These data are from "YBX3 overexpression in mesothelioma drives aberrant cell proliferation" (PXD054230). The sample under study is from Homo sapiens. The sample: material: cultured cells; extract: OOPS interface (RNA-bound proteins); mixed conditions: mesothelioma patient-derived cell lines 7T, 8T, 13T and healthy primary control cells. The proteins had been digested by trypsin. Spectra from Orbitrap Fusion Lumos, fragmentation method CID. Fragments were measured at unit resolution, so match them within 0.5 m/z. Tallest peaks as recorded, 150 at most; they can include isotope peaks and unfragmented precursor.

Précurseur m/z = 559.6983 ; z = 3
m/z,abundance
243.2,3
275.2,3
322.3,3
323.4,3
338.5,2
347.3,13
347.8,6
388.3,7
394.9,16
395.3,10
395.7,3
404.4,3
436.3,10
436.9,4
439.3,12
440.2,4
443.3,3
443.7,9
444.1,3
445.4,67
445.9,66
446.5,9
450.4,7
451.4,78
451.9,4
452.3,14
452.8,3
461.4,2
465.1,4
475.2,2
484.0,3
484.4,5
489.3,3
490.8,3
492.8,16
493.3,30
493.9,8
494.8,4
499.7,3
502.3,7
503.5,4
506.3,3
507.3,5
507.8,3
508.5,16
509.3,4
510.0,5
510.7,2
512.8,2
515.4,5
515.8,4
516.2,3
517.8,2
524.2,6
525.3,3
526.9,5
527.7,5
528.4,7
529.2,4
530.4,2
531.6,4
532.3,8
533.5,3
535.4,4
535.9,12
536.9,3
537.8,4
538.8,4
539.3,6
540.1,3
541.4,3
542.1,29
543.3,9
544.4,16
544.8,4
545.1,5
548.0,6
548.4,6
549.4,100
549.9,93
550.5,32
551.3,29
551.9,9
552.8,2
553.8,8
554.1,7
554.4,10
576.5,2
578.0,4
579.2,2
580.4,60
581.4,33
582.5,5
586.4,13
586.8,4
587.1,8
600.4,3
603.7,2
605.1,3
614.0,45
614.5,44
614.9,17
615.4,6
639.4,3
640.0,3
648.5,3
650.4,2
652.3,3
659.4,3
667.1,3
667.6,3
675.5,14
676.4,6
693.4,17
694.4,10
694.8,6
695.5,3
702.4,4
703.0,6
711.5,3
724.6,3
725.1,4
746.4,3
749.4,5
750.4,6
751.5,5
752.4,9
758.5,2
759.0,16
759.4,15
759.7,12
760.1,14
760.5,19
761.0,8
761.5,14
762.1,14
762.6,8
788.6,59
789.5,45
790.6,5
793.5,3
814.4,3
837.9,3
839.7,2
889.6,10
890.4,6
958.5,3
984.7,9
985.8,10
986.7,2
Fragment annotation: y1 +K[+304.2071] (451.4), y2 +E (580.4), y3 +I (693.4), y3^2 (347.3), y5 +PV (889.6), y5^2 (445.4), b4 (675.5), b5 +L (788.6), b5^2 (394.9), b7 +PV (984.7), b8^2 +I (549.4), b9^2 +E (614.0), b7^2 or y6-18^2 (492.8), prec-18^3 (553.8), y5 M+1 (890.4)
Call: [+304.2071]-LGTVLPVIEK[+304.2071]
Assignment confidence: very high
PTMs: a TMTpro tag on the N-terminus and a TMTpro tag on K10 | Elemental formula: C66[13C]14H139N13[15N]4O20 | Precursor mass error: -0.2 ppm | Matched intensity: 32% | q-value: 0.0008 | Protein match: Small subunit processome component 20 homolog (UTP20, O75691) | Location: 2403-2412 | Organism: Homo sapiens | Measured neutral mass: 1676.073 Da | Order not shown by the fragments: L1-V4, P6-V7